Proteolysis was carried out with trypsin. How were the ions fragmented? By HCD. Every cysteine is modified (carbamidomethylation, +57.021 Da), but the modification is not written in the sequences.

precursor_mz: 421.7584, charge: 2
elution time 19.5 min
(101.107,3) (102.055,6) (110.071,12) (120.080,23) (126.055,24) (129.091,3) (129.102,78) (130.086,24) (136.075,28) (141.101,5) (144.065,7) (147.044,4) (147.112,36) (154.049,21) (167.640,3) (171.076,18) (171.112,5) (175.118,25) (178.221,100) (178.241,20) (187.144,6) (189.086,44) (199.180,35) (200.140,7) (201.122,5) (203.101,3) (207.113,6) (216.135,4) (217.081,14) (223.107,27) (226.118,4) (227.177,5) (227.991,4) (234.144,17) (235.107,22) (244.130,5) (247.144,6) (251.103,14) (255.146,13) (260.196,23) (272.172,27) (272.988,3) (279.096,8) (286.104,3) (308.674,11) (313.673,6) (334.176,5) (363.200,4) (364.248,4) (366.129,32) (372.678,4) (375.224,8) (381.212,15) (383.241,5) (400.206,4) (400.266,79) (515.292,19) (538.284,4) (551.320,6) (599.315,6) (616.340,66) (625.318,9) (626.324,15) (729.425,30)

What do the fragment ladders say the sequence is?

The precursor appears at m/z 421.7584 with charge 2+; its neutral mass is 841.502 Da.

The y series goes from the C-terminus, and its starting value is water plus a proton (19.018):
y1 175.118: +156.100 = R
y2 272.172: +97.054 = P
y3 400.266: +128.094 = K
y4 515.292: +115.026 = D
y5 616.340: +101.048 = T
y6 729.425: +113.085 = L/I
Subtract the last y ion from the whole peptide (MH+): 113.08 = L/I

Match = ILTDKPR, mass (calc.) = 841.502 Da. The masses do not tell L from I, so that choice is not read from the ladders.

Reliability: 0.99
Ions assigned: Imm-K = 101.107, y1 = 175.118, a2 = 199.180, b2 = 227.177, y2-NH3 = 255.146, y2 = 272.172, y5++ = 308.674, y3-NH3 = 383.241, y3 = 400.266, y4 = 515.292, y5-NH3 = 599.315, y5 = 616.340, y6 = 729.425